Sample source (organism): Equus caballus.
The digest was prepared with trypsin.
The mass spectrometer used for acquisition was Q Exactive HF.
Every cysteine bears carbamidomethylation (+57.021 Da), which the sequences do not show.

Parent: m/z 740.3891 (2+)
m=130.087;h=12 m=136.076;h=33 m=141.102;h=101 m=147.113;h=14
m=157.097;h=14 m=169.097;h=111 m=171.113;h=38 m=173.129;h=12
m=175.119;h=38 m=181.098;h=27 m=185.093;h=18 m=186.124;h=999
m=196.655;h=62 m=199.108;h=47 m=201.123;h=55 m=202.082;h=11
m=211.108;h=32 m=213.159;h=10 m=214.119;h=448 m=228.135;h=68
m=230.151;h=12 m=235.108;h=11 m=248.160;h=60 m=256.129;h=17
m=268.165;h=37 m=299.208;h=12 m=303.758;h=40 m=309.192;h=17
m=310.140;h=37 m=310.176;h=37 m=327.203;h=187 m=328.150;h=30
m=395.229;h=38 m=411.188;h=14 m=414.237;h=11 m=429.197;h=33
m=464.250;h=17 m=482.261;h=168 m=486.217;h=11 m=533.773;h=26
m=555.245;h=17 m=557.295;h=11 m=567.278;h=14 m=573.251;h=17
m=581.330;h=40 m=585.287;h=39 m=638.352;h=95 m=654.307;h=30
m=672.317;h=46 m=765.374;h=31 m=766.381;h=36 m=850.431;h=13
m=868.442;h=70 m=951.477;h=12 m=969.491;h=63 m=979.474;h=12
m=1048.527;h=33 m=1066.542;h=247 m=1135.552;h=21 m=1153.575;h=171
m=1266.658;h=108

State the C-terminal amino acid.
Lysine, written K.

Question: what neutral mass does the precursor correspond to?
With 1.00728 as the proton mass, (m/z − 1.00728) × 2 = 1478.764 Da.

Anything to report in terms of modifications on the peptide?
No, none.

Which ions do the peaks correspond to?
130.087 y1-NH3; 147.113 y1; 157.097 GV internal; 171.113 PT-CO internal; 173.129 LS-CO internal; 181.098 PT-H2O internal; 185.093 SP internal; 186.124 a2; 199.108 PT internal; 201.123 LS internal; 213.159 VL internal; 214.119 b2; 230.151 y2-H2O; 235.108 SF internal; 248.160 y2; 299.208 a3; 309.192 b3-H2O; 310.140 PTE-H2O internal; 310.176 b3-NH3; 327.203 b3; 328.150 PTE internal; 395.229 y3; 414.237 b4; 429.197 PTET internal; 464.250 y4-H2O; 482.261 y4; 486.217 PTETG internal; 533.773 y10++; 581.330 y5; 585.287 PTETGV internal; 638.352 y6; 850.431 y8-H2O; 868.442 y8; 951.477 y9-H2O; 969.491 y9; 1048.527 y10-H2O; 1066.542 y10; 1153.575 y11; 1266.658 y12

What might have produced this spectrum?
NVLSPTETGVSFTK, very high

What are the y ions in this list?
y1, y2, y3, y4, y5, y6, y8, y9, y10, y11 and y12.

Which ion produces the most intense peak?
Ion: a2. m/z: 186.124. Corresponds to the first 2 residues (NV), charge 1+, minus CO.

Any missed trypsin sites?
None.